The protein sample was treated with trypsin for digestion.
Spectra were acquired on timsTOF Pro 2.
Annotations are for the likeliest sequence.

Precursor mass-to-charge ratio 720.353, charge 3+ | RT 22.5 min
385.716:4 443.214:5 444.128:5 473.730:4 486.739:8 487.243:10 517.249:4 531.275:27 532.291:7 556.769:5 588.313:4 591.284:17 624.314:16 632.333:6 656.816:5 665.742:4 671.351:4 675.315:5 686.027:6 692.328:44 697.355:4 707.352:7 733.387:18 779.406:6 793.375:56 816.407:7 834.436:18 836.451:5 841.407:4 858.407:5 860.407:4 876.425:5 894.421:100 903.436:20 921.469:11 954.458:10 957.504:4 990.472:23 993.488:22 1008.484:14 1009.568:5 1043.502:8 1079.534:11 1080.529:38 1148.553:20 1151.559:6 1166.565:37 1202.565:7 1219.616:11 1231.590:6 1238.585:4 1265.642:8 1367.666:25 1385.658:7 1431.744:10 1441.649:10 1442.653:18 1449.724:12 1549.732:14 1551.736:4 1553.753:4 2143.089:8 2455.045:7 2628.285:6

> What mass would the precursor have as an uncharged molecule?
The expression (m/z − 1.00728) × 3 evaluates to 2158.037 Da.

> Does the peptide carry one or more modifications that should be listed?
No modifications to list.

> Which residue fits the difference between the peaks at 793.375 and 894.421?
The two peaks differ by 101.046; this matches threonine (T), residue mass 101.048.

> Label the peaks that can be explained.
y6	591.284
y7	692.328
y8	793.375
y9	894.421
y10	993.488
y11	1080.529
y12	1151.559
y13	1238.585
b6	632.333
b7	733.387
b8	834.436
b9	921.469
b10	1008.484
b11	1079.534
b12	1166.565
b13	1265.642
y7-17	675.315
y9-18	876.425
b8-18	816.407
b9-18	903.436
b10-18	990.472
b11-18^2	531.275
b12-18	1148.553
b13-18^2	624.314
b15-18	1449.724
b16-17	1551.736

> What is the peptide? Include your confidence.
RSTSVTTTSSASVTTTSNASGR
How sure: near certain
Next best: none in contention

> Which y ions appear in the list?
y6, y7, y8, y9, y10, y11, y12 and y13.

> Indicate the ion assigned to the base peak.
The signal at m/z 894.421 corresponds to y9, namely the last 9 residues (TTTSNASGR), charge 1+.